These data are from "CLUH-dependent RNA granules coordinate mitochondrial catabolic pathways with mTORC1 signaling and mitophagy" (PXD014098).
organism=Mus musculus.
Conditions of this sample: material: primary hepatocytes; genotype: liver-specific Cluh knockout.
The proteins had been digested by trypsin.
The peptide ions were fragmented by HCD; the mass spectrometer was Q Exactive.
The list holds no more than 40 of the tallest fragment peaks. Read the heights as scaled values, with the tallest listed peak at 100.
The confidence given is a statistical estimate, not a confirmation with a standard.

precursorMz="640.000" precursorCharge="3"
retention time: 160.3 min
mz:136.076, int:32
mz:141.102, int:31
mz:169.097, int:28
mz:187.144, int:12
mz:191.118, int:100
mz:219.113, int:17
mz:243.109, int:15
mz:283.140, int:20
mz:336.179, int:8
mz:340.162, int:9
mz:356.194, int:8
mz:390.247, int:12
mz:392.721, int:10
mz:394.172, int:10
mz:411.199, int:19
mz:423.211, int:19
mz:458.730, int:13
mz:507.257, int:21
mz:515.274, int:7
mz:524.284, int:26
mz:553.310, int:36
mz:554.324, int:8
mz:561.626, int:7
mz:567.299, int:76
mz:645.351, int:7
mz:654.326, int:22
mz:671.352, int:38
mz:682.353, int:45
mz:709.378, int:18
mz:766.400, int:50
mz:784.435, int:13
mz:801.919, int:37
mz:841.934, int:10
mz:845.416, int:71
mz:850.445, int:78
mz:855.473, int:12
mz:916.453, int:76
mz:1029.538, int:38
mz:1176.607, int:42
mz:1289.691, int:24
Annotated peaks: {"y3 +SRK": 390.247, "y4 +Y": 553.310, "y5 +E": 682.353, "y6 +Y": 845.416, "y6++": 423.211, "y7 +A": 916.453, "y7++": 458.730, "y8 +L": 1029.538, "y8++": 515.274, "y9 +F": 1176.607, "y10 +L": 1289.691, "y10++": 645.351, "y12++ +GA": 709.378, "y13++ +N": 766.400, "y14++ +A": 801.919, "y15++ +P": 850.445, "y15+++": 567.299, "b2 +AF": 219.113, "y15-NH3++": 841.934, "a2": 191.118, "int PA-CO": 141.102, "int PA": 169.097, "int ANG": 243.109, "int PAN": 283.140, "int PANG": 340.162, "int NGAL": 356.194, "int PANGA": 411.199, "int PANGAL": 524.284, "imm(Y)": 136.076}
Potential peptides:
- AFPANGALFLAYEYSRK (prob. 99%)
Mods: none
Formula: C91H132N22O24
Calculated mass: 1916.9785 Da
Explained intensity: 86%
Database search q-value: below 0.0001
Organism: Mus musculus
Observed mass: 1916.978 Da
Order not fixed by the main ion series: A1-F2, G6-A7, S15-K17